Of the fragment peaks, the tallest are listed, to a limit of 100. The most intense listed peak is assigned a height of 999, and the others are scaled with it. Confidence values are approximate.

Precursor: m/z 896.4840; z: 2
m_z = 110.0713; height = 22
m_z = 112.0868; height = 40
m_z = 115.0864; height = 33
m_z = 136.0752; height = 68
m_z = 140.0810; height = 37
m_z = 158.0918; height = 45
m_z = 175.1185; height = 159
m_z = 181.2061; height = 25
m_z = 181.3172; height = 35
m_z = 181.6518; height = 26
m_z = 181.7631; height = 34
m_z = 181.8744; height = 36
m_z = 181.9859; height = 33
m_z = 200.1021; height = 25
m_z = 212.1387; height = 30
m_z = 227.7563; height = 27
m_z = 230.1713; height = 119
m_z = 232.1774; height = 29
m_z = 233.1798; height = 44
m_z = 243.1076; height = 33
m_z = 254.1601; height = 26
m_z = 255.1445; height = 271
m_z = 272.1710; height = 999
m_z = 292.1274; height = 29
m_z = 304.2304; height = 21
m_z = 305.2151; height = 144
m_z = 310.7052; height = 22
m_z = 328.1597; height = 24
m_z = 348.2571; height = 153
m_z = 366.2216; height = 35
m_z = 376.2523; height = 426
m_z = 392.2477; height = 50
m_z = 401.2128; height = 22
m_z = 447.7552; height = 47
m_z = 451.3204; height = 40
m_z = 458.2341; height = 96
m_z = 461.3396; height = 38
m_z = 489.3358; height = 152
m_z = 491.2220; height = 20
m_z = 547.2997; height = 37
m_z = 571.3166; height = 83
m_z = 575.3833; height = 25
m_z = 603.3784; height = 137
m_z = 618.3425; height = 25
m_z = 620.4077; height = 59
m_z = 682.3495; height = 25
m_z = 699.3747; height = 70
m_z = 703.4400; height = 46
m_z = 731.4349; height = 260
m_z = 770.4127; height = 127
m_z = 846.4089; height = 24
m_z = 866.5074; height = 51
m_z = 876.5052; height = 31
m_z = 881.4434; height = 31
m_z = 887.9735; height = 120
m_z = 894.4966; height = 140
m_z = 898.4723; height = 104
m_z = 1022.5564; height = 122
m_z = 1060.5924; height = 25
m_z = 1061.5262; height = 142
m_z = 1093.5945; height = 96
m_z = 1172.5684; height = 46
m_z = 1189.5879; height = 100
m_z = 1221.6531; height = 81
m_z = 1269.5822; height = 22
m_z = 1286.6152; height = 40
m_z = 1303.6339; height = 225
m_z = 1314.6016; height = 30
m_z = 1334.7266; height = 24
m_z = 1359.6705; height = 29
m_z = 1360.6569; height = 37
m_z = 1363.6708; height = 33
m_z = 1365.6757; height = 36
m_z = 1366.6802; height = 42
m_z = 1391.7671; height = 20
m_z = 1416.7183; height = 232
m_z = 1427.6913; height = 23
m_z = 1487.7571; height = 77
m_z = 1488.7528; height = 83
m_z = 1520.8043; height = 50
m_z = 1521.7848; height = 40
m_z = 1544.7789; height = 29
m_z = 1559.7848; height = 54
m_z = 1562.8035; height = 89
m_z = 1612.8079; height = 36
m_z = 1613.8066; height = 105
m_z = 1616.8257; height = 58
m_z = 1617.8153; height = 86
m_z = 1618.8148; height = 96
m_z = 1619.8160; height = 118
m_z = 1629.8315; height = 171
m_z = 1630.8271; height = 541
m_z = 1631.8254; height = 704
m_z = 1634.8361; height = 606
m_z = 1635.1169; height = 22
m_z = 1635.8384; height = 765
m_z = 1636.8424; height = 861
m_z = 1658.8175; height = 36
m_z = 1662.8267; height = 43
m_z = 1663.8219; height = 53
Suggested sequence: [+304.2071]-ALNQYQAQLGEPR
Confidence: near certain
Alternatives: nothing close
Explained intensity: 47% | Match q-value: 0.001 | Taxon: Homo sapiens | Stretches of unproven order: none
What each peak is: 112.0868 = immonium R-NH3, 136.0752 = immonium Y, 158.0918 = y1-NH3, 175.1185 = y1, 200.1021 = internal QA, 243.1076 = internal NQ, 254.1601 = y2-H2O, 255.1445 = y2-NH3, 272.1710 = y2, 292.1274 = internal QY, 305.2151 = whole tag, 328.1597 = internal QAQ, 348.2571 = a1, 376.2523 = b1, 401.2128 = y3, 458.2341 = y4, 461.3396 = a2, 489.3358 = b2, 491.2220 = internal QYQA, 571.3166 = y5, 575.3833 = a3, 603.3784 = b3, 682.3495 = y6-NH3, 699.3747 = y6, 703.4400 = a4, 731.4349 = b4, 770.4127 = y7, 866.5074 = a5, 881.4434 = y8-NH3, 887.9735 = precursor-NH3^2, 894.4966 = b5, 898.4723 = y8, 1022.5564 = b6, 1061.5262 = y9, 1093.5945 = b7, 1172.5684 = y10-NH3, 1189.5879 = y10, 1221.6531 = b8, 1286.6152 = y11-NH3, 1303.6339 = y11, 1334.7266 = b9, 1391.7671 = b10, 1416.7183 = y12, 1520.8043 = b11

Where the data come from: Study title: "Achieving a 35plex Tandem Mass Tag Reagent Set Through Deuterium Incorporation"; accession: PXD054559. Source species: Homo sapiens. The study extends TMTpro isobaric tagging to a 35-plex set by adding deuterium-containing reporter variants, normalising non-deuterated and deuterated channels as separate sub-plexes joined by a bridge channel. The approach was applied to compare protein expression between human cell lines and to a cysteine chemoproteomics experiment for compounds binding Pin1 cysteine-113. Conditions of this sample: material: cells. Proteins were proteolysed with trypsin. How were the ions fragmented? By HCD.